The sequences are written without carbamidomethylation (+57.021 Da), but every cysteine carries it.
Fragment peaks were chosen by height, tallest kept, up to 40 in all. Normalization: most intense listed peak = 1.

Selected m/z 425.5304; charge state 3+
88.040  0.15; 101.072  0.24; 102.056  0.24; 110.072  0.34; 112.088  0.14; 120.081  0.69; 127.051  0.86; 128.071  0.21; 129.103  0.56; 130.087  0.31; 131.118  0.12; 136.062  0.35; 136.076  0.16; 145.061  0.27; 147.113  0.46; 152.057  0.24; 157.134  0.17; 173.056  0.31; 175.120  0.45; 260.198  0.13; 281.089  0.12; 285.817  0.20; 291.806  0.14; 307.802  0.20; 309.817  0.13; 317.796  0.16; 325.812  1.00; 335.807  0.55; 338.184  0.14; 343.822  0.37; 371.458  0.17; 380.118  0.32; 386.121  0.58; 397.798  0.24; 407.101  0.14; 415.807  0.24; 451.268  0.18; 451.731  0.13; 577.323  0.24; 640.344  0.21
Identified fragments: y1 +K (147.113) | y2 +L (260.198) | y5 +NEH (640.344) | b2 +GD (173.056) | y1-H2O (129.103) | y1-NH3 (130.087) | a2 (145.061) | imm D (88.040) | imm E (102.056) | imm H (110.072) | imm F (120.081)
Candidates, best first: {"GDGNSGFNEHLK": "90%"}
Molecular formula: C53H79N17O20
Calculated mass: 1273.5687 Da
Precursor mass error: +0.5 ppm
Share of listed intensity explained: 31%
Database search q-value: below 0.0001
Protein: TP53-binding protein 1 (TP53BP1, Q12888)
Species: Homo sapiens
Order taken from the database: G1-D2, G3-F7, N8-H10

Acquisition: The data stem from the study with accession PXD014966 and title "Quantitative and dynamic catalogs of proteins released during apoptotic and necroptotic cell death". organism=Homo sapiens. Experimental condition: time: 3 h; method: label-free. Digestion of the proteins employed trypsin. How were the ions fragmented? By HCD.